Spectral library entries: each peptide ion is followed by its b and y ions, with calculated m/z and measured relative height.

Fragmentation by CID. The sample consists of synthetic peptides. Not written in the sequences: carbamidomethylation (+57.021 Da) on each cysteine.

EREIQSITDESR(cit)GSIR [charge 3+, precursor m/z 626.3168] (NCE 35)
286.151 30 b2
288.203 140 y2
295.174 10 y5++
328.672 20 b5++
338.690 50 y6++
372.188 40 b6++
375.235 180 y3
403.212 20 y7++
415.194 190 b3
428.730 180 b7++
432.257 999 y4
460.725 100 y8++
479.254 220 b8++
511.249 300 y9++
528.278 100 b4
536.767 170 b9++
567.791 30 y10++
589.342 220 y5
601.288 220 b10++
611.307 50 y11++
644.804 140 b11++
656.336 170 b5
675.336 20 y12++
676.374 280 y6
723.347 410 b12++
743.368 260 b6
751.858 170 b13++
795.374 110 b14++
796.400 130 y14++
805.416 100 y7
851.916 160 b15++
856.452 330 b7
920.443 180 y8
957.500 110 b8
1021.491 310 y9
1072.527 50 b9
1201.570 50 b10
1288.602 20 b11

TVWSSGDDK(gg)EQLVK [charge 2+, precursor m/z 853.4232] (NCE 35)
359.265 30 y3
387.203 30 b3
474.235 40 b4
487.324 50 y4
561.267 10 b5
573.293 10 y9++
616.366 120 y5
618.288 20 b6
660.326 60 y11++
674.294 10 b11++
730.836 40 b12++
733.315 30 b7
753.365 999 y12++
780.370 30 b13++
802.899 10 y13++
858.504 30 y6
973.531 90 y7
1088.558 60 y8
1090.480 20 b9
1145.580 180 y9
1219.523 30 b10
1232.612 160 y10
1319.644 190 y11
1347.581 30 b11
1460.665 30 b12
1505.723 50 y12
1559.734 60 b13

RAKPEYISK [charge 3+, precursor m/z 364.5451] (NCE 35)
114.576 11 b2++
147.113 213 y1
227.150 128 b4++
228.146 106 b2
234.145 170 y2
255.650 21 y4++
291.672 74 b5++
320.171 64 y5++
347.229 999 y3
356.240 935 b3
368.697 21 y6++
373.203 106 b6++
429.745 276 b7++
432.745 42 y7++
453.293 74 b4
468.263 42 y8++
473.261 372 b8++
510.292 276 y4
582.336 74 b5
639.335 74 y5
736.388 64 y6
745.399 21 b6

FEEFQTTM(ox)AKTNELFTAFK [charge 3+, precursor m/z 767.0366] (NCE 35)
277.118 110 b2
406.161 70 b3
466.266 20 y4
553.229 50 b4
599.827 40 y10++
613.334 40 y5
635.346 30 y11++
681.288 40 b5
708.863 60 y12++
722.824 20 b12++
726.419 40 y6
759.387 60 y13++
782.336 10 b6
787.346 20 b13++
809.911 250 y14++
843.888 20 b14++
855.461 20 y7
873.940 250 y15++
947.474 460 y16++
969.504 30 y8
1003.464 160 b17++
1011.996 999 y17++
1030.419 10 b8
1070.552 40 y9
1076.998 80 b18++
1101.456 10 b9

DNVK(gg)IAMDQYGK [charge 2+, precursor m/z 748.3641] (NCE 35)
230.077 90 b2
329.146 90 b3
367.198 90 y3
443.726 10 b7++
495.256 170 y4
571.283 160 b4
584.295 350 y9++
610.283 310 y5
633.829 410 y10++
675.311 10 b11++
684.367 290 b5
690.851 500 y11++
741.324 240 y6
755.405 30 b6
812.361 999 y7
886.445 140 b7
925.445 839 y8
1001.472 130 b8
1129.531 70 b9
1167.583 270 y9
1266.651 20 y10
1292.594 110 b10
1349.615 30 b11

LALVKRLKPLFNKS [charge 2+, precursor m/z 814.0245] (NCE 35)
298.213 10 b3
348.188 20 y3
495.256 20 y4
566.900 10 b10++
608.340 10 y5
640.434 60 b11++
665.422 20 y11++
681.477 50 b6
697.456 210 b12++
705.393 240 y6
721.964 20 y12++
757.482 20 y13++
761.503 999 b13++
794.561 30 b7
833.488 20 y7
922.656 549 b8
946.572 10 y8
1019.709 10 b9
1102.673 30 y9
1132.793 70 b10
1230.768 20 y10
1279.861 70 b11
1393.904 20 b12

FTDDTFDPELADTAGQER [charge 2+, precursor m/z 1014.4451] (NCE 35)
364.150 10 b3
479.177 40 b4
489.242 70 y4
560.279 60 y5
580.225 60 b5
593.789 30 y11++
661.326 130 y6
727.293 70 b6
775.360 20 y14++
776.353 220 y7
832.874 20 y15++
842.320 420 b7
847.390 250 y8
890.387 20 y16++
939.373 40 b8
940.911 20 y17++
960.474 150 y9
1068.416 60 b9
1089.517 20 y10
1181.500 120 b10
1186.570 999 y11
1252.537 100 b11
1301.597 340 y12
1367.564 60 b12
1448.665 130 y13
1468.611 40 b13
1539.649 40 b14
1549.713 50 y14
1724.729 20 b16
1853.771 20 b17

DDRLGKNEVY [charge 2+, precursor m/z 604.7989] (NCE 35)
182.081 30 y1
281.150 60 y2
343.185 140 b6++
387.162 130 b3
400.206 70 b7++
410.192 10 y3
411.721 20 y7++
464.728 120 b8++
489.772 360 y8++
500.246 779 b4
514.262 999 b9++
524.235 30 y4
547.285 819 y9++
557.268 190 b5
652.330 20 y5
685.363 230 b6
709.352 30 y6
799.406 80 b7
822.436 30 y7
928.448 120 b8
1027.517 20 b9

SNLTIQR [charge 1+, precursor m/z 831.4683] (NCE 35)
303.178 281 y2
315.166 375 b3
416.262 999 y3
517.309 297 y4
529.298 343 b5
630.393 531 y5
657.357 219 b6
744.436 156 y6

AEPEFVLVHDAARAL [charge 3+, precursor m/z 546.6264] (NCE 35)
201.087 49 b2
719.396 999 y13++
753.400 73 y7

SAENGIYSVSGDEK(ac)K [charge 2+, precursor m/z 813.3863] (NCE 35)
288.119 10 b3
317.218 40 y2
402.162 20 b4
446.261 40 y3
459.183 20 b5
527.756 10 y9++
561.288 50 y4
572.267 100 b6
618.309 230 y5
669.830 40 y12++
705.341 679 y6
734.352 110 y13++
735.331 120 b7
740.334 60 b14++
769.870 30 y14++
804.410 559 y7
891.442 519 y8
921.431 90 b9
1008.463 60 b10
1054.505 999 y9
1065.485 10 b11
1167.589 80 y10
1180.512 50 b12
1224.611 110 y11
1309.554 30 b13
1338.654 60 y12
1479.660 50 b14

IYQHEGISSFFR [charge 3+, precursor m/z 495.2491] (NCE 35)
175.119 50 y1
235.132 30 y3++
277.155 170 b2
278.648 50 y4++
322.187 410 y2
336.161 20 b5++
364.672 40 b6++
378.706 20 y6++
405.213 10 b3
407.216 909 y7++
421.214 320 b7++
464.730 240 b8++
469.256 400 y3
471.738 30 y8++
508.246 20 b9++
540.267 100 y9++
542.272 40 b4
556.288 410 y4
581.780 10 b10++
604.296 899 y10++
643.320 859 y5
671.315 20 b5
685.828 999 y11++
728.336 240 b6
756.404 20 y6
813.425 40 y7
841.420 330 b7
928.452 30 b8
942.468 20 y8

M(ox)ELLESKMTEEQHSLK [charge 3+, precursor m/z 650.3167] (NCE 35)
260.197 24 y2
277.085 110 b2
347.229 49 y3
390.169 244 b3
484.288 37 y4
486.243 37 y8++
503.253 49 b4
540.259 24 b9++
551.763 61 y9++
604.781 122 b10++
612.346 61 y5
615.811 61 y10++
632.296 305 b5
659.327 73 y11++
719.328 12 b6
723.848 292 y12++
733.331 12 b12++
741.389 85 y6
780.390 975 y13++
801.861 37 b13++
836.932 999 y14++
845.377 49 b14++
847.423 37 b7
870.432 73 y7
901.919 207 b15++
971.479 61 y8
1102.520 37 y9

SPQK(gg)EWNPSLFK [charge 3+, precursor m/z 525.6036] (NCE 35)
185.092 30 b2
278.148 10 b4++
294.181 40 y2
296.179 230 y5++
313.151 20 b3
342.669 30 b5++
353.200 50 y6++
407.265 40 y3
435.709 190 b6++
446.240 100 y7++
492.730 420 b7++
494.297 60 y4
510.761 80 y8++
541.257 10 b8++
555.289 30 b4
584.773 20 b9++
591.350 999 y5
631.830 120 y9++
641.315 20 b10++
684.331 110 b5
695.859 90 y10++
705.393 250 y6
714.849 40 b11++
744.386 20 y11++
870.410 40 b6
891.472 40 y7
984.453 40 b7